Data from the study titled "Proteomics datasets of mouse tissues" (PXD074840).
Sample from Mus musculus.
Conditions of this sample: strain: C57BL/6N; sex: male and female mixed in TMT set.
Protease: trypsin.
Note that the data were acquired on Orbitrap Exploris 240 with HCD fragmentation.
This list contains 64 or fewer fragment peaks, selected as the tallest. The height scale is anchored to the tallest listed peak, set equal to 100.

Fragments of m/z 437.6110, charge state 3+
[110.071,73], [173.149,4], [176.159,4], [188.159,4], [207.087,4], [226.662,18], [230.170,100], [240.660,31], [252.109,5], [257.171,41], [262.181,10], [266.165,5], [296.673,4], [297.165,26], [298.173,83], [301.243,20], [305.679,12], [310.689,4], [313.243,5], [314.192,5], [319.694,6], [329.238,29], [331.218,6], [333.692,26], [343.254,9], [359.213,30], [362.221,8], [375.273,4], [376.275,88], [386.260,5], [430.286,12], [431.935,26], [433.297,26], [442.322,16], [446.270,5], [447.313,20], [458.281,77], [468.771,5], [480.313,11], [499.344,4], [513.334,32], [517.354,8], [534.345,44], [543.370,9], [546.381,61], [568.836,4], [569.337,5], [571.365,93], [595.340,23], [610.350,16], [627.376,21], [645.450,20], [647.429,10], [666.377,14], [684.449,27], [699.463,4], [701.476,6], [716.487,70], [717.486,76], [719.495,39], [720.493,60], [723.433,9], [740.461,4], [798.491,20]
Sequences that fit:
#1 [TMT6plex]-EVLLNHK[TMT6plex] - near certain
Modified residues: a TMT 6/10/11-plex tag on the N-terminus and a TMT 6/10/11-plex tag on K7
From protein: Cytochrome P450 2E1 (Cyp2e1, Q05421)
Residues: 88-94
Species: Mus musculus
Observed mass: 1309.811 Da
What each peak is: 376.28 [y1 +K[TMT6plex]]; 513.33 [y2 +H]; 257.17 [y2(2+)]; 627.38 [y3 +N]; 314.19 [y3(2+)]; 740.46 [y4 +L]; 359.21 [b1 +[TMT6plex]-E]; 458.28 [b2 +V]; 571.37 [b3 +L]; 684.45 [b4 +L]; 798.49 [b5 +N]; 610.35 [y3-17]; 305.68 [y3-17(2+)]; 723.43 [y4-17]; 362.22 [y4-17(2+)]; 331.22 [a1]; 430.29 [a2]; 543.37 [a3]; 431.94 [precursor-17(3+)]; 110.07 [imm(H)]; 230.17 [cleaved tag]